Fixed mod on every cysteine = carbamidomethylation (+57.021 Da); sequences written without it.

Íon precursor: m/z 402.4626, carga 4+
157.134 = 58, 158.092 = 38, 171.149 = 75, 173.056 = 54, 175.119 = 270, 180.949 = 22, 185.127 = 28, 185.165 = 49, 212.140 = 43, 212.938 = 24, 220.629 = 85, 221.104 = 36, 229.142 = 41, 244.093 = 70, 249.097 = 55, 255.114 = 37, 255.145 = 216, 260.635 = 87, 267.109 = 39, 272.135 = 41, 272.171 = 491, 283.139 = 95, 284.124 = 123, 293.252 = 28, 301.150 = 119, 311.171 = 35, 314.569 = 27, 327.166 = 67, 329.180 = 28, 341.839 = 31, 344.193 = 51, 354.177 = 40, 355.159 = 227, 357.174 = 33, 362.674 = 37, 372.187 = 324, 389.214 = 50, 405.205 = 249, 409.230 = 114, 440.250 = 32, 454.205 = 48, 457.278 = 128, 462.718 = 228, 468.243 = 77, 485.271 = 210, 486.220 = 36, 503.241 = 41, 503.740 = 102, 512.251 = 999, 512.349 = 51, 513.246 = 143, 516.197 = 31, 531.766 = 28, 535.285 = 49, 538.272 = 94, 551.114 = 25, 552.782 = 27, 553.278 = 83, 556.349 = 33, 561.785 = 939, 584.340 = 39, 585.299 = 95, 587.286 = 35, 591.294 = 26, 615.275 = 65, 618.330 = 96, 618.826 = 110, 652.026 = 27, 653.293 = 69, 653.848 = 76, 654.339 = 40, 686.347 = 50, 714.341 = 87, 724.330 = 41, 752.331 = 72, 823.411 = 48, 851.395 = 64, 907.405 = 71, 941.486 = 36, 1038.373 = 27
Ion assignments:
  175.119 y1
  272.171 y2
  409.230 y3
  538.272 y4
  653.293 y5
  405.205 y6++
  462.718 y7++
  512.251 y8++
  341.839 y8+++
  561.785 y9++
  618.330 y10++
  653.848 y11++
  301.150 b3
  372.187 b4
  485.271 b5
  584.340 b6
  535.285 b10++
  158.092 y1-NH3
  255.145 y2-NH3
  260.635 y4-H2O++
  907.405 y7-NH3
  454.205 y7-NH3++
  503.740 y8-NH3++
  552.782 y9-H2O++
  553.278 y9-NH3++
  283.139 b3-H2O
  284.124 b3-NH3
  354.177 b4-H2O
  355.159 b4-NH3
  468.243 b5-NH3
  591.294 b11-NH3++
  344.193 a4
  457.278 a5
  556.349 a6
  157.134 int AI-CO
  173.056 int GD
  185.127 int AI
  244.093 int GDA
  249.097 int EH-H2O
  267.109 int EH
  272.135 int DR
  357.174 int GDAI
  618.826 y10++ M+1
Ranking:
- KGDAIVVDRDEHPR [0.99]
Modifications: none; Formula: C67H111N23O23; Error: -0.6 ppm; Share of listed intensity explained: 78%; Bonds covered: 11 of 13; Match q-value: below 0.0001; Protein's organism: Cupriavidus metallidurans; Precursor neutral mass: 1605.821 Da; Residues the ladder does not order: K1-D3

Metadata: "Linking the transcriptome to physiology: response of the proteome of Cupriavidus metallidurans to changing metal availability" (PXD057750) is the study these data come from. The sample under study is from Cupriavidus metallidurans CH34. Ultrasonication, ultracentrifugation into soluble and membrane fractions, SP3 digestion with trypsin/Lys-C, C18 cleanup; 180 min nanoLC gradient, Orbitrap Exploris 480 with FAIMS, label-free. Sample details: medium: Tris-buffered mineral salt medium with sodium gluconate. Protein digestion was performed with trypsin. The spectra come from Orbitrap Exploris 480, and fragmentation was by HCD.